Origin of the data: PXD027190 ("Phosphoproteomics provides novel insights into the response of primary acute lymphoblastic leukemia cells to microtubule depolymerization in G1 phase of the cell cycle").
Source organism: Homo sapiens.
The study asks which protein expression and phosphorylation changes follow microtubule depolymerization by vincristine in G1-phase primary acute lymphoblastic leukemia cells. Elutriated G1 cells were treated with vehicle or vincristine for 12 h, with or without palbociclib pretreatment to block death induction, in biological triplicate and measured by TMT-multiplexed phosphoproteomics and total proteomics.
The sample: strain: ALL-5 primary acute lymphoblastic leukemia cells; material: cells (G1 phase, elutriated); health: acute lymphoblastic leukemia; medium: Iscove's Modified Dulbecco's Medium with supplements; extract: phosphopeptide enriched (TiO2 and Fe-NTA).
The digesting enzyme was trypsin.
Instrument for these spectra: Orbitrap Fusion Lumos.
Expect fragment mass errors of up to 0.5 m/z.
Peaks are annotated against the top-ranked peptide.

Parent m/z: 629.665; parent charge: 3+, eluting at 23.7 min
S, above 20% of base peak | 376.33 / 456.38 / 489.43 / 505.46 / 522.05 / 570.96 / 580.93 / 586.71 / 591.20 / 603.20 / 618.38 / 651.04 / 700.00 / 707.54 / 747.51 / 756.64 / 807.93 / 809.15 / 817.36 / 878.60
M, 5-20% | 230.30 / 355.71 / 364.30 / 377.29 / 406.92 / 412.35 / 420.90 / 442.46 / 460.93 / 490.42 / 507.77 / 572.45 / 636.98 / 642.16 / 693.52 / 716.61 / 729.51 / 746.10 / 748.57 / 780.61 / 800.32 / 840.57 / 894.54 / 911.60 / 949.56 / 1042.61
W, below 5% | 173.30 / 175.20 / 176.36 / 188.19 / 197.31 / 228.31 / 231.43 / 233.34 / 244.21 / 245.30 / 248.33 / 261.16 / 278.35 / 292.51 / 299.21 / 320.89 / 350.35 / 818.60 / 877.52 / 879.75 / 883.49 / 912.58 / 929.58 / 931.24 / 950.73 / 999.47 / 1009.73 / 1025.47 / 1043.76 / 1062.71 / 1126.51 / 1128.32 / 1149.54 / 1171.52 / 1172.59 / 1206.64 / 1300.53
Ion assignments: y1 +K[+229.1629] 376.33; y2 +L 489.43; y2(2+) 245.30; y3 +E 618.38; y4 +E 747.51; y5 +M 878.60; y6 +A 949.56; y7 +L 1062.71; y11(2+) 746.10; b7 1009.73; b7(2+) 505.46; b8(2+) +M 570.96; b10(2+) +EE 700.00; b11(2+) +L 756.64; y4-H2O 729.51; b3-H3PO4(2+) 292.51; b4-H3PO4(2+) 320.89; b5-H3PO4(2+) 364.30; b6-H3PO4 840.57; b6-H3PO4(2+) 420.90; b6-H2O(2+) 460.93; b7-H3PO4 911.60; b7-H3PO4(2+) 456.38; b8-H3PO4 1042.61; b8-H3PO4(2+) 522.05; b9-H3PO4(2+) 586.71; b10-H3PO4(2+) 651.04; b11-H3PO4(2+) 707.54; y1 isotope 377.29; y2 isotope 490.42; y4 isotope 748.57; y5 isotope 879.75; b7-H3PO4 isotope 912.58; y6 isotope 950.73; b8-H3PO4 isotope 1043.76
Rank 1: [+229.1629]-S[+79.9663]RQGSLAMEELK[+229.1629]
Confidence: firm, 98%
Molecular formula: C71[13C]8H138N19[15N]2O27PS
Intensity explained: 67%
Bond coverage: 8 of 11
Protein: Leukosialin (SPN, P16150)
Protein's organism: Homo sapiens
Stretches of unproven order: R2-S5